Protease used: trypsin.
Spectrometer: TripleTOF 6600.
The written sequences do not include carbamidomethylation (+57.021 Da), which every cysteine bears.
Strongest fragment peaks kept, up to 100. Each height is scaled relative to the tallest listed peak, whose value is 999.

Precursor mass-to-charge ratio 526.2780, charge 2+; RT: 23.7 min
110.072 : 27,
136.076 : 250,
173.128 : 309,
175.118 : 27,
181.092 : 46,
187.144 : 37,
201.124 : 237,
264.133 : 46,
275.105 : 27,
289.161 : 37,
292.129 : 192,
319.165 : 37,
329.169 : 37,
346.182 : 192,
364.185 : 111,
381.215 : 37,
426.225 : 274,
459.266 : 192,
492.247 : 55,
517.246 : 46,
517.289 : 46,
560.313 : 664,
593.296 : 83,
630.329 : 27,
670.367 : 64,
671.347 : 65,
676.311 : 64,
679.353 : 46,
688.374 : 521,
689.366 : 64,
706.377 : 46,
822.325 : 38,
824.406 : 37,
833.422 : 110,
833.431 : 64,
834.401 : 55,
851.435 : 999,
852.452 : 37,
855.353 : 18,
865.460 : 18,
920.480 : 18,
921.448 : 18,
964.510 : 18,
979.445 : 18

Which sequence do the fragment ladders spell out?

A neutral mass of 1050.541 Da follows from the precursor at m/z 526.2780 with charge 2+.

y ladder from the C-terminus, baseline water + proton = 19.018:
y1 175.118: +156.100 = R
y2 289.161: +114.043 = N
y3 346.182: +57.021 = G
y4 459.266: +113.084 = L/I
y5 560.313: +101.047 = T
y6 688.374: +128.061 = Q
y7 851.435: +163.061 = Y
y8 964.510: +113.075 = L/I
How far from the last y ion to MH+? 87.04 = S

b ions read from the N-terminal end; the starting point is a proton (1.007):
b2 201.124: +200.117 = a mass that would fit L/I + S, or T + V
b3 364.185: +163.061 = Y
b4 492.247: +128.062 = Q
b5 593.296: +101.049 = T
b6 706.377: +113.081 = L/I
Remainder from the last b ion to MH+ minus water: 327.16 = a stretch that the mass alone does not identify

The peptide that matches is SLYQTIGNR, with a calculated mass of 1050.546 Da. These steps cannot tell L from I.

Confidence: very high
Peak annotations: y1 175.118; y2 289.161; y3 346.182; y4 459.266; y5 560.313; y6 688.374; y7 851.435; y7++ 426.225; y8 964.510; b2 201.124; b3 364.185; b4 492.247; b5 593.296; b6 706.377; y6-H2O 670.367; y6-NH3 671.347; y7-H2O 833.422; y7-NH3 834.401; a2 173.128; internal-YQ-CO 264.133; internal-YQ 292.129; Imm-Y 136.076